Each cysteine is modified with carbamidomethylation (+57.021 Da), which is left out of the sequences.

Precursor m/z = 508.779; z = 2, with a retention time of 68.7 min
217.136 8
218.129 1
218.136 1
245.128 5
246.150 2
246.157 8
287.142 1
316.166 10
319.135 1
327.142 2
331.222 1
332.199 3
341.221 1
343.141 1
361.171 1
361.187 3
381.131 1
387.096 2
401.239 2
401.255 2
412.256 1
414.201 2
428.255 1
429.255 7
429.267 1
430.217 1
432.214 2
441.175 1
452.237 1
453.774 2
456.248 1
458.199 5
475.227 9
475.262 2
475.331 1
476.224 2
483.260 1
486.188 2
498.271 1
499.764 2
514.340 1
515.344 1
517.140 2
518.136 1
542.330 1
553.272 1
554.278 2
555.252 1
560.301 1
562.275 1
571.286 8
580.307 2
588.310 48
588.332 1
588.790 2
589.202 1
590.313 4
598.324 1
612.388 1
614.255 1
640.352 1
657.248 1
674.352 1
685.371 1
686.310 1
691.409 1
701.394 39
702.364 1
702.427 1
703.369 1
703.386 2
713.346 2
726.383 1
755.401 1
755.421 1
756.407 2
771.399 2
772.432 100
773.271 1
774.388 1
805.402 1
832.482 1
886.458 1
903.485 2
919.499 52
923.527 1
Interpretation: PFAILNDAR (0.50); alternatively PFALLNDAR (0.50)
The sequence fits with Ile and with Leu.
Fragment assignments for the leading candidate: y(2) (246.157), y(3) (361.187), y(4) (475.227), y(5) (588.310), y(6) (701.394), y(7) (772.432), y(8) (919.499), b(2) (245.128), b(3) (316.166), b(4) (429.255), b(5) (542.330), b(7) (771.399), y(4)-NH3 (458.199), y(5)-NH3 (571.286), y(7)-NH3 (755.401), a(2) (217.136), a(4) (401.255), a(5) (514.340), FAI internal (332.199), ILN internal (341.221), AILN internal (412.256), LNDA internal (414.201), ILND internal (456.248)

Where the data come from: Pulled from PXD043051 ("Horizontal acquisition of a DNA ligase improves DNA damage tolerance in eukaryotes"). Organism of origin: Adineta vaga. Proteins were subjected to digestion with trypsin. Instrument: timsTOF Pro.